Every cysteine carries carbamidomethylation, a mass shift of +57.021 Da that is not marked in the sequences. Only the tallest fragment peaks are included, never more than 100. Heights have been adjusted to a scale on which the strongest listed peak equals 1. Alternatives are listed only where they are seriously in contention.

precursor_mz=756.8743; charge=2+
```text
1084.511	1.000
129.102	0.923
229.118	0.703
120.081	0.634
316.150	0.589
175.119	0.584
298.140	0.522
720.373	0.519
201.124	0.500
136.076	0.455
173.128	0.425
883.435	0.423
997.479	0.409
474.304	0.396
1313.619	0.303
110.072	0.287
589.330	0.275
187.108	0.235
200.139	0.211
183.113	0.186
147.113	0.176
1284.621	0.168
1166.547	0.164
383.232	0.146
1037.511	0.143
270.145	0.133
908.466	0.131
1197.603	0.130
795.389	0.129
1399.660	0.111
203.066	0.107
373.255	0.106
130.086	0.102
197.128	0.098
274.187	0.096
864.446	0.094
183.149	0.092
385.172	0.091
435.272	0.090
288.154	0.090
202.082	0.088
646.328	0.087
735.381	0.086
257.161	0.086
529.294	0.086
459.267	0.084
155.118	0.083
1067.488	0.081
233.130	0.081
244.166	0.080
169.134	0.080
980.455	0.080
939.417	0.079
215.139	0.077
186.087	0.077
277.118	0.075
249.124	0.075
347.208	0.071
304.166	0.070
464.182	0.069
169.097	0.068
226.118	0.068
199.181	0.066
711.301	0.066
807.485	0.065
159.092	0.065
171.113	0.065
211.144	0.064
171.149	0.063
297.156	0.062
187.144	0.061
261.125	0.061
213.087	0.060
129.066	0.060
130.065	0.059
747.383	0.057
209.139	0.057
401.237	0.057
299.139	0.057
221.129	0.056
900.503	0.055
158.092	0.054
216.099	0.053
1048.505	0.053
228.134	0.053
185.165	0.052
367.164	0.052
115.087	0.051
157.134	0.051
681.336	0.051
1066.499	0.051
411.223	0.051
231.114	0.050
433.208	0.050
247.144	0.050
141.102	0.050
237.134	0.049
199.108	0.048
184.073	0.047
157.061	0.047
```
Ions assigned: y1 +R at 175.119; y2 +V at 274.187; y3 +V at 373.255; y4 +T at 474.304; y5 +D at 589.330; y6 +M at 720.373; y7 +Y at 883.435; y8 +N at 997.479; y9 +S at 1084.511; y10 +L at 1197.603; y11 +S at 1284.621; y12 +D at 1399.660; b2 +LD at 229.118; b3 +S at 316.150; y1-NH3 at 158.092; y2-NH3 at 257.161; y8-NH3 at 980.455; y9-H2O at 1066.499; y9-NH3 at 1067.488; b3-H2O at 298.140; b4-H2O at 411.223; a2 at 201.124; a3 at 288.154; internal SN-H2O at 184.073; internal SN at 202.082; internal DS at 203.066; Imm-Y at 136.076
Rank 1: LDSLSNYMDTVVR, almost certain
Modifications: none | Monoisotopic mass: 1511.7290 Da | Precursor error: +3.3 ppm | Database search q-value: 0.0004 | Protein: Retinoid-inducible serine carboxypeptidase (CELE_Y32F6A.5, G5EDP0) | Measured neutral mass: 1511.734 Da | Termini: one end was not made by the enzyme

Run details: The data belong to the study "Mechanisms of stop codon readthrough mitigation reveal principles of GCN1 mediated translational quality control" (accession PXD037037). Species listed for the study: Caenorhabditis elegans and Homo sapiens. Proteolytic enzyme: trypsin. MS instrument: Q Exactive HF | fragmentation: HCD.